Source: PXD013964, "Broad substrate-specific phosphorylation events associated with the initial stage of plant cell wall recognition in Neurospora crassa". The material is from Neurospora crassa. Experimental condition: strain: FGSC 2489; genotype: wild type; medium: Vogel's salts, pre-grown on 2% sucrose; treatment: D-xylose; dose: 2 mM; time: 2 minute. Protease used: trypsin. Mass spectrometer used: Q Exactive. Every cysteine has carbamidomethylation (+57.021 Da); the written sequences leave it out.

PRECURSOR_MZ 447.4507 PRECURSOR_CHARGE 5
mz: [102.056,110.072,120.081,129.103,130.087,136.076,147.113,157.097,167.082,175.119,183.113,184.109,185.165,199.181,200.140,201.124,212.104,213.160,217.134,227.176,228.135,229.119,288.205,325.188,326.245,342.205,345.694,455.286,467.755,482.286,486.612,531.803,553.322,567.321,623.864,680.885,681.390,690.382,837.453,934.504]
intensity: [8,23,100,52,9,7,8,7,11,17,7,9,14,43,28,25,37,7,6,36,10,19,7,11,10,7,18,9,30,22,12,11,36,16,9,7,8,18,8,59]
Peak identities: 120.081 = F immonium, 934.504 = y8, 199.181 = a2, 212.104 = int. PN, 227.176 = b2, 553.322 = y5, 467.755 = y8 2+, 200.140 = int. AK, 201.124 = int. VE-CO, 110.072 = H immonium, 482.286 = y4, 229.119 = int. VE, 345.694 = y6 2+, 690.382 = y6, 175.119 = y1, 567.321 = y10 2+, 185.165 = int. IV-CO, 486.612 = y13 3+, 325.188 = int. PNI, 531.803 = y9 2+, 326.245 = b3, 228.135 = int. NI, 623.864 = y11 2+, 184.109 = int. PN-CO, 455.286 = b4, 837.453 = y7, 102.056 = E immonium, 681.390 = y12 2+ isotope, 680.885 = y12 2+, 288.205 = y2, 342.205 = int. IVE, 213.160 = int. IV
Ranked matches:
#1 IIVEFSSPNIAKPFHAGHLR 0.99
PTMs: none
Formula: C104H161N29O26
Theoretical neutral mass: 2232.2168 Da
Share of listed intensity explained: 86%
Protein match: arginine--tRNA ligase (NCU08195, Q7S3P2)
Precursor neutral mass: 2232.217 Da